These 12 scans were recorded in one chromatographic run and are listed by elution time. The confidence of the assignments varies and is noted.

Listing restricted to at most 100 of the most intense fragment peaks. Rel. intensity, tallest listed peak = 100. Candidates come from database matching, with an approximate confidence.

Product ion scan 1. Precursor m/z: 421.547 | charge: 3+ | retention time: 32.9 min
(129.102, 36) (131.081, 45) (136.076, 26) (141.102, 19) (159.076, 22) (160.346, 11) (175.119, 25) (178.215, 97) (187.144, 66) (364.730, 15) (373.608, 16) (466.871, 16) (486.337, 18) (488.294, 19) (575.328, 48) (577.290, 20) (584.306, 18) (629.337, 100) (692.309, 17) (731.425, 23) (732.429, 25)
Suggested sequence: SANQMGVSAK(+114.04)R
Estimated probability: 99%
Formula: C49H87N19O18S
Order not shown by the fragments: S1-A2, N3-M5, G6-V7, A9-K10
Peak annotations: 131.081 a2; 159.076 b2; 175.119 y1; 488.294 y3; 575.328 y4; 731.425 y6

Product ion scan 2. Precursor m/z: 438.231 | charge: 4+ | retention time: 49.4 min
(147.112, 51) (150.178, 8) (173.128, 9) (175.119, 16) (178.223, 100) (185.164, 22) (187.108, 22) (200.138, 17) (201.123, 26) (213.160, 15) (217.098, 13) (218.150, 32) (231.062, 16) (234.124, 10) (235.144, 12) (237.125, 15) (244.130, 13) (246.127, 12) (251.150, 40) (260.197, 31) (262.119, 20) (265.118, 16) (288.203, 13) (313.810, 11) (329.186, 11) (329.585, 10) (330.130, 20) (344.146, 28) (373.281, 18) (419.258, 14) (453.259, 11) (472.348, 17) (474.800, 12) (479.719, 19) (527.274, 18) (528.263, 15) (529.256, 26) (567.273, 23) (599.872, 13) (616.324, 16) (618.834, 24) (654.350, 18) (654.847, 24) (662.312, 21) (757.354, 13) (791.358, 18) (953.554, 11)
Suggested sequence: IDDVAALDKK(+114.04)GYEAK
Estimated probability: 55%
Other possibilities: IDDVAALDK(+114.04)KGYEAK (prob. 35%)
Peak annotations for the leading candidate: 147.112 y1; 200.138 y2-H2O; 201.123 a2; 218.150 y2; 329.186 y3-H2O; 330.130 DDV internal; 344.146 b3; 567.273 y5; 618.834 y10^2; 654.350 y11^2; 654.847 y11^2 13C

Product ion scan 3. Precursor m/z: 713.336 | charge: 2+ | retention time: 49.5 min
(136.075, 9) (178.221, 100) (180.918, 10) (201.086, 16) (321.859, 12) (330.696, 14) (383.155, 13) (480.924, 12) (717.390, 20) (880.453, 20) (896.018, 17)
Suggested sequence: (-17.03)-QAAEYYEK(+114.04)AQK
Estimated probability: 80%
Other possibilities: (-17.03)-QAAEYYEKAQK(+114.04) (prob. 10%)
Peak annotations for the leading candidate: 136.075 immonium Y; 383.155 b4; 717.390 y5; 880.453 y6

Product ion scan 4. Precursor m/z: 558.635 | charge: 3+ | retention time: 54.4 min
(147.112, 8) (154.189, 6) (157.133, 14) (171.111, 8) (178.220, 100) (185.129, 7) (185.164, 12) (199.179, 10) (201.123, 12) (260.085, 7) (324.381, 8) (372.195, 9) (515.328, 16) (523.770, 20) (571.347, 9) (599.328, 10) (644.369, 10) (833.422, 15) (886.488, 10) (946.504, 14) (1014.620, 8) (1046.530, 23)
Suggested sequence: SNTVLIC(+57.02)K(+114.04)EPTGLK
Estimated probability: 90%
Formula: C71H124N20O24S
Order not shown by the fragments: S1-I6, P10-L13
Peak annotations: 147.112 y1; 201.123 y4-NH3^2; 515.328 y5; 523.770 y8^2; 644.369 y6; 886.488 y7; 1046.530 y8

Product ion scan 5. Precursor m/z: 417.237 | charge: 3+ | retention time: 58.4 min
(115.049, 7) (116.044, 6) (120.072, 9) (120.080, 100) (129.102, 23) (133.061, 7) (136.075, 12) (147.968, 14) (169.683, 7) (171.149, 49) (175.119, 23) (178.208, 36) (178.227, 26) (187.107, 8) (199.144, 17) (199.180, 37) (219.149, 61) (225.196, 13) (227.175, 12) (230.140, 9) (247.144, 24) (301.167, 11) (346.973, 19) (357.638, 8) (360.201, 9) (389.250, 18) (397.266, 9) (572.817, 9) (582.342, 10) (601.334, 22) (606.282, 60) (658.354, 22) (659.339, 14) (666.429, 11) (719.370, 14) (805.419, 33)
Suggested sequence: VVFVFGPDK(+114.04)K
Estimated probability: 98%
Formula: C60H92N14O15
Order not shown by the fragments: F3-V4, P7-D8, K9-K10
Peak annotations: 120.080 immonium F; 129.102 y1-H2O; 171.149 a2; 199.144 b2; 301.167 y4^2; 389.250 y2; 601.334 y4; 658.354 y5; 805.419 y6

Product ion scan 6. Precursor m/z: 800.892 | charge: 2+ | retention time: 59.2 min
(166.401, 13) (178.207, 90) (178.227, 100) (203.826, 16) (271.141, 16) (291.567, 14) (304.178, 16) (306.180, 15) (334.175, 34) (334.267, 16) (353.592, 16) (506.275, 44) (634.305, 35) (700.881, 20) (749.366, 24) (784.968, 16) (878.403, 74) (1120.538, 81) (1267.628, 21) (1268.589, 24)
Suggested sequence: YGLFK(+114.04)EENPYAR
Estimated probability: 90%
Formula: C73H105N19O22
Order not shown by the fragments: Y1-L3, E7-N8, P9-R12
Peak annotations: 306.180 a3; 334.175 b3; 506.275 y4; 634.305 y9^2; 749.366 y6; 878.403 y7; 1120.538 y8; 1267.628 y9

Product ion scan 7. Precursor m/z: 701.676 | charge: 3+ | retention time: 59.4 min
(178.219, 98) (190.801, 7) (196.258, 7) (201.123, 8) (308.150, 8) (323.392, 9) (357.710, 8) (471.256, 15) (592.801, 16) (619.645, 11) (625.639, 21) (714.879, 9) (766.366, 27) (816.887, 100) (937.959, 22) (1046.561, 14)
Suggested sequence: DLK(+114.04)TMTDVVGNPEEERR
Estimated probability: 90%
Formula: C85H143N27O33S
Order not shown by the fragments: D1-L2, M5-D7, V8-R17
Peak annotations: 201.123 a2; 471.256 b3; 592.801 y10^2; 625.639 y15^3; 766.366 y13^2; 816.887 y14^2; 937.959 y15^2

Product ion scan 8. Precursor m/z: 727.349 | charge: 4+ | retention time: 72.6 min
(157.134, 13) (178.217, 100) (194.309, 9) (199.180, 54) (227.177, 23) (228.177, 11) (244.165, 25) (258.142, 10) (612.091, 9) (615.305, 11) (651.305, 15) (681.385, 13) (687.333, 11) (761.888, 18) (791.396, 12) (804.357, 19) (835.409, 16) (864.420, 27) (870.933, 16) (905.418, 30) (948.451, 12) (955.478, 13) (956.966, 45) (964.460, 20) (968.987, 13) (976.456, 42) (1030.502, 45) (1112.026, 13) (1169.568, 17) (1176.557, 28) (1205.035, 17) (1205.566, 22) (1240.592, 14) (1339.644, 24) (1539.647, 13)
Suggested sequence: LANQAADYFGDAFK(+114.04)QC(+57.02)QYKDTLPK
Estimated probability: 65%
Other possibilities: LANQAADYFGDAFKQC(+57.02)QYK(+114.04)DTLPK (prob. 25%)
Peak annotations for the leading candidate: 157.134 a2; 244.165 y2; 687.333 y16^3; 761.888 y11^2; 835.409 y12^2; 870.933 y13^2; 948.451 y15-NH3^2; 956.966 y15^2; 976.456 b9-H2O; 1030.502 y16^2; 1112.026 y17^2; 1240.592 y20^2

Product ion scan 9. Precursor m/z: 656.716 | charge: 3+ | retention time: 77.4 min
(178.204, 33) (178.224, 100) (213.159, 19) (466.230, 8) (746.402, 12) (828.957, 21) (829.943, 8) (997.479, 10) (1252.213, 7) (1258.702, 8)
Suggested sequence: VLVPVTTK(+114.04)ENMQILLR
Estimated probability: 60%
Peak annotations: 213.159 b2; 828.957 y13^2; 1258.702 y9

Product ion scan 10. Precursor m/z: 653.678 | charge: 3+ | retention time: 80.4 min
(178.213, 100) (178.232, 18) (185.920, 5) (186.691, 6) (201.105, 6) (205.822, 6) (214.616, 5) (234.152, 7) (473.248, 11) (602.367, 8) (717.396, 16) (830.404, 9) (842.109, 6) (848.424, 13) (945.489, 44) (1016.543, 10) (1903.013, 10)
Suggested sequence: TGAMK(+114.04)NLLAPMDTVLNR
Estimated probability: 90%
Formula: C82H143N25O26S2
Order not shown by the fragments: T1-L8, T13-R17
Peak annotations: 473.248 y8^2; 602.367 y5; 717.396 y6; 848.424 y7; 945.489 y8; 1016.543 y9

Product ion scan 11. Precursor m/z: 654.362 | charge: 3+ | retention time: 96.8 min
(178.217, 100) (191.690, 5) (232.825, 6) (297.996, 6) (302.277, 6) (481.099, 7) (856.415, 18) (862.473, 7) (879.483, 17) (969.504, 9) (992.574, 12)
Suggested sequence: DIK(+114.04)GDNVLINTFSGLLK
Estimated probability: 60%
Peak annotations: 856.415 b7; 862.473 y8-NH3; 879.483 y8; 969.504 b8; 992.574 y9

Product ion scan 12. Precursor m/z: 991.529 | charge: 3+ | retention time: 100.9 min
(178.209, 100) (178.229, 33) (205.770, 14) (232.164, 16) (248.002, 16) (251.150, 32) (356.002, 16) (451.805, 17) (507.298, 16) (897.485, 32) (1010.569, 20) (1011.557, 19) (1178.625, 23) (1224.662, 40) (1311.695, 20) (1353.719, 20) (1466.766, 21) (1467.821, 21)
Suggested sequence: LHQDLK(+114.04)SGEVTLAEIDVIFKDFVNK
Estimated probability: 90%
Formula: C134H214N34O42
Order not shown by the fragments: L1-H2, Q3-I15, D16-V17, F19-D21, F22-K25
Peak annotations: 251.150 b2; 507.298 y4; 897.485 y7; 1010.569 y8; 1224.662 y10

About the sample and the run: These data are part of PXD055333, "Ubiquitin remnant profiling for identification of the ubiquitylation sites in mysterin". Sample origin: Homo sapiens. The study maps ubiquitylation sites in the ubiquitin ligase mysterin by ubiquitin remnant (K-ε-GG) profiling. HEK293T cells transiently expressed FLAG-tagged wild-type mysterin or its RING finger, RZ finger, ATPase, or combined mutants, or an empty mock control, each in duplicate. The sample: strain: HEK293T; material: cells; genotype: mysterin RZ finger mutant (H4509A) overexpression; extract: K-ε-GG ubiquitin remnant peptide enrichment. Cleavage enzyme: trypsin. Which instrument and fragmentation? Orbitrap Fusion Lumos and HCD.